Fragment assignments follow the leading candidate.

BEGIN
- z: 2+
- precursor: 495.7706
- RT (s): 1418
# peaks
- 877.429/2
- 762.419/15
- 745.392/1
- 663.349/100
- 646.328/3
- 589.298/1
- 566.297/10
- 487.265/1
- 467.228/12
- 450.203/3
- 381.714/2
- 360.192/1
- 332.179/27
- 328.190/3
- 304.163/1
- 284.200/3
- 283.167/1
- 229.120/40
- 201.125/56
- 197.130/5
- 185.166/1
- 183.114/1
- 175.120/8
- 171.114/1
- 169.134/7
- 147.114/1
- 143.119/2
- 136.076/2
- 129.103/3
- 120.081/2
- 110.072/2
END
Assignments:
136.076,imm. Y
169.134,internal-VP-CO
175.120,y1
197.130,internal-VP
201.125,a2
229.120,b2
304.163,y2
328.190,b3
332.179,y5²⁺
360.192,internal-PVY
381.714,y6²⁺
450.203,y3-NH3
467.228,y3
566.297,y4
646.328,y5-NH3
663.349,y5
745.392,y6-NH3
762.419,y6
Rank 1: DIVPVYER
Match probability: 0.99
Modified residues: none | Molecular formula: C45H71N11O14 | Calculated monoisotopic mass: 989.5182 Da | Error: +8.5 ppm | Share of listed intensity explained: 93% | Cleavages seen: 6 of 7 | From protein: Class I SAM-dependent methyltransferase (C3Y92_20080, A0A4P6HRT5) | Measured neutral mass: 989.527 Da | Order taken from the database: D1-I2

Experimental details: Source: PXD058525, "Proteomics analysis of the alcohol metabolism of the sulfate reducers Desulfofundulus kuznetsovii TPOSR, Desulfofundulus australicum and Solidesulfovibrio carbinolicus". Experimental condition: material: cells; genotype: wild type; treatment: electron donor: methanol; dose: 20 mM; medium: sulfate basal medium with cobalt and vitamin B12; time: mid-exponential phase. The enzyme used for digestion was trypsin. Spectra were acquired by HCD fragmentation; the instrument was Orbitrap Exploris 480.